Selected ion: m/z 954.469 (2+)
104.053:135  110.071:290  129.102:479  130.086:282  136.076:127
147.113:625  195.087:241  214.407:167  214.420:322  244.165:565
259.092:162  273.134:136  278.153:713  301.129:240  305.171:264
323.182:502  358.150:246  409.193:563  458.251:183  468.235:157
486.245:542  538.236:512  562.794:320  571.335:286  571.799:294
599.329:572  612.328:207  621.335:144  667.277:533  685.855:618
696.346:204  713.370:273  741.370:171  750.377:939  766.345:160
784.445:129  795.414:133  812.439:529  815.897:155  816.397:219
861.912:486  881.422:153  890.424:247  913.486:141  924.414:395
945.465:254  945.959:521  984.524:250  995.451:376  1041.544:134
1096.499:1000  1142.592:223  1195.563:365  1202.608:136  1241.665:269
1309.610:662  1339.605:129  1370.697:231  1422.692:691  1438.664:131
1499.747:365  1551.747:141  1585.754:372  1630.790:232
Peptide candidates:
- KGHYLNVTAGTVEEMMK [0.99]
Modified residues: none | Intensity explained: 93% | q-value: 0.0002 | Neutral mass: 1906.923 Da | Residues whose order the peaks leave open: none
Peak assignments:
  104.05 imm. M
  110.07 imm. H
  129.10 y1-H2O
  130.09 y1-NH3
  136.08 imm. Y
  147.11 y1
  195.09 internal GH
  259.09 internal EE
  273.13 internal HY-CO
  278.15 y2
  301.13 internal HY
  305.17 b3-H2O
  323.18 b3
  358.15 internal GHY
  409.19 y3
  458.25 a4
  468.24 b4-H2O
  486.25 b4
  538.24 y4
  562.79 b11-H2O++
  571.34 a5
  571.80 b11++
  599.33 b5
  612.33 b12-H2O++
  621.34 b12++
  667.28 y5
  685.86 b13++
  696.35 b6-NH3
  713.37 b6
  741.37 b14-H2O++
  750.38 b14++
  766.35 y6
  784.45 a7
  795.41 b7-NH3
  812.44 b7
  815.90 b15++
  816.40 b15++ iso1
  861.91 y15++
  881.42 b16++
  890.42 y16++
  913.49 b8
  924.41 y8
  945.47 precursor-H2O++
  945.96 precursor-NH3++
  984.52 b9
  995.45 y9
  1041.54 b10
  1096.50 y10
  1142.59 b11
  1195.56 y11
  1241.67 b12
  1309.61 y12
  1370.70 b13
  1422.69 y13
  1499.75 b14
  1585.75 y14
  1630.79 b15

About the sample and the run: Conditions of this sample: organism: microbial mat metagenome (Epsilon- and Gammaproteobacteria); material: filamentous microbial biofilm; setting: shallow-water marine gas vent, about 3 m depth; extract: total protein, Laemmli buffer and urea, in-gel trypsin digest; method: label-free nanoLC-MS/MS, C18, Q Exactive HF, data-dependent acquisition. Proteins were proteolysed with trypsin.